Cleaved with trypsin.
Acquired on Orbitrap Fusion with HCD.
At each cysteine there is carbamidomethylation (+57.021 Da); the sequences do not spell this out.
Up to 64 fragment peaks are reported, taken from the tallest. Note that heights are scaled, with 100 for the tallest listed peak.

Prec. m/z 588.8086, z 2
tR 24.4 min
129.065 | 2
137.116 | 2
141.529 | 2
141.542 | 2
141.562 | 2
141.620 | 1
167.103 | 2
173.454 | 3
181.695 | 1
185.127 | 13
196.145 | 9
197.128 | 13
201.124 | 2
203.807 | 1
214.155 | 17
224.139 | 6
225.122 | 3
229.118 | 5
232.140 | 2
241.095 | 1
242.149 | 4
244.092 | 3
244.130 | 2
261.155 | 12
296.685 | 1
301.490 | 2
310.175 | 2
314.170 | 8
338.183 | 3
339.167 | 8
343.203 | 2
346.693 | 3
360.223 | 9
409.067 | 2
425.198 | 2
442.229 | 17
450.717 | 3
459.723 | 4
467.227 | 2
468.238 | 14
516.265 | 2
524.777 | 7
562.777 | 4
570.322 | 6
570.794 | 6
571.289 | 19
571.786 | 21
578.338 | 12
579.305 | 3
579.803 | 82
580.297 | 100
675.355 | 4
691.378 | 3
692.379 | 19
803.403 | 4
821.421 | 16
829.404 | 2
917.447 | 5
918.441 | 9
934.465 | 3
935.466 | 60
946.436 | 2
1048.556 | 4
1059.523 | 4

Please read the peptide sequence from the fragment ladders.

The neutral mass is 1175.603 Da for the 2+ precursor at m/z 588.8086.

y ladder as read from the C-terminus, with water plus a proton (19.018) as the base:
y1 185.127: +166.109 = R(+10.01)
y2 314.170: +129.043 = E
y3 442.229: +128.059 = Q
y4 578.338: +136.109 = K(+8.01)
y5 692.379: +114.041 = N
y6 821.421: +129.042 = E
y7 935.466: +114.045 = N
y8 1048.556: +113.090 = L/I
Gap from the last y ion to MH+: 128.05 = Q

QLNENK[Label:13C(6)15N(2)]QER[Label:13C(6)15N(4)], calculated mass 1175.601 Da, is the peptide that was matched. These steps cannot tell L from I.

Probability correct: 99%
Fragment ions: y1 (185.127); y2 (314.170); y3 (442.229); y4 (578.338); y5 (692.379); y5++ (346.693); y6 (821.421); y7 (935.466); y7++ (468.238); y8 (1048.556); y8++ (524.777); b2 (242.149); y3-NH3 (425.198); y5-NH3 (675.355); y6-H2O (803.403); y7-H2O (917.447); y7-NH3 (918.441); y7-NH3++ (459.723); y8-NH3++ (516.265); b2-H2O (224.139); b2-NH3 (225.122); b3-H2O (338.183); b3-NH3 (339.167); b4-H2O (467.227); a2 (214.155); p-H2O++ (579.803); p-NH3++ (580.297); internal NE (244.092)